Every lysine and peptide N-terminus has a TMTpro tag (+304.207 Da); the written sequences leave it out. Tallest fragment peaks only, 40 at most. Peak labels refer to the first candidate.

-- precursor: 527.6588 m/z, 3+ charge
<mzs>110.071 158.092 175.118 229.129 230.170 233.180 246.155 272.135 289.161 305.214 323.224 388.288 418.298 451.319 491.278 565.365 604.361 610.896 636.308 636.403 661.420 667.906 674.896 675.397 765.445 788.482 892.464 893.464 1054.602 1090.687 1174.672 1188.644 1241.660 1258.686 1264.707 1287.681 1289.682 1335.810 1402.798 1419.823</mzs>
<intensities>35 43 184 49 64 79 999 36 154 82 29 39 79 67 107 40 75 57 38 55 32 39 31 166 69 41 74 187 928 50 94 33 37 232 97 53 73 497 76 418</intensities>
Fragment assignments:
* 158.092 = y1-NH3
* 175.118 = y1
* 229.129 = y2-NH3
* 246.155 = y2
* 305.214 = cleaved tag
* 491.278 = b2
* 604.361 = b3
* 610.896 = b6²⁺
* 661.420 = internal LKD
* 675.397 = b4
* 788.482 = b5
* 1090.687 = y7
* 1335.810 = b7
Proposed peptide: GELALKDAR
Reliability: 99%
PTMs: only the fixed ones | Theoretical neutral mass: 1579.9543 Da | Matched intensity: 43% | Bonds covered: 7 of 8 | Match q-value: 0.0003 | Neutral mass: 1579.955 Da | Order not shown by the fragments: G1-E2

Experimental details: The specimen is from Mus musculus. The sample: strain: C57BL/6J; genotype: wild type; mixed in run: ages 6, 15, 24 and 30 months. enzyme=trypsin. Spectra were acquired on Orbitrap Fusion Lumos.